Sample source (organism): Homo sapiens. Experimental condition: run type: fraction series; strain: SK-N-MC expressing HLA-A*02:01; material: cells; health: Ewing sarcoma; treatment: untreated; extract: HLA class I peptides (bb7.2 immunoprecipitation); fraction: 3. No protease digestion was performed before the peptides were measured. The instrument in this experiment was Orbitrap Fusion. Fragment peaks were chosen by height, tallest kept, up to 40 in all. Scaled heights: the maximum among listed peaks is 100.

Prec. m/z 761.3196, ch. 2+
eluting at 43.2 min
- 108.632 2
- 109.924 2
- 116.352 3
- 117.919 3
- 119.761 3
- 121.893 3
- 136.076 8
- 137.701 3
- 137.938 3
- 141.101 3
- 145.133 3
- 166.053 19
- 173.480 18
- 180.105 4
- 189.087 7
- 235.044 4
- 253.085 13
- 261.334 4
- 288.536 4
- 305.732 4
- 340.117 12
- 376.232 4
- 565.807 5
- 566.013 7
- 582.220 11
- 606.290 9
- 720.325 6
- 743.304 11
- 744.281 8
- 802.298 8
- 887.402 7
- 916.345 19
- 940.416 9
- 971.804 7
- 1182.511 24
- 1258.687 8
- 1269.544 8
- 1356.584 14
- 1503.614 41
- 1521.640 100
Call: QLSGGYGGGYGGQSSM[Oxidation]
Estimated confidence: 0.90
Elemental formula: C62H92N18O25S | Cleavages seen: 6 of 15 | Order taken from the database: Q1-Y6, G9-Y10, G11-Q13
Explained peaks: 136.076 = immonium Y, 166.053 = y1, 189.087 = y2-CH4SO, 253.085 = y2, 340.117 = y3, 582.220 = y6, 606.290 = b6, 720.325 = b8, 802.298 = y8, 916.345 = y10, 940.416 = b10, 1182.511 = b13, 1269.544 = b14, 1356.584 = b15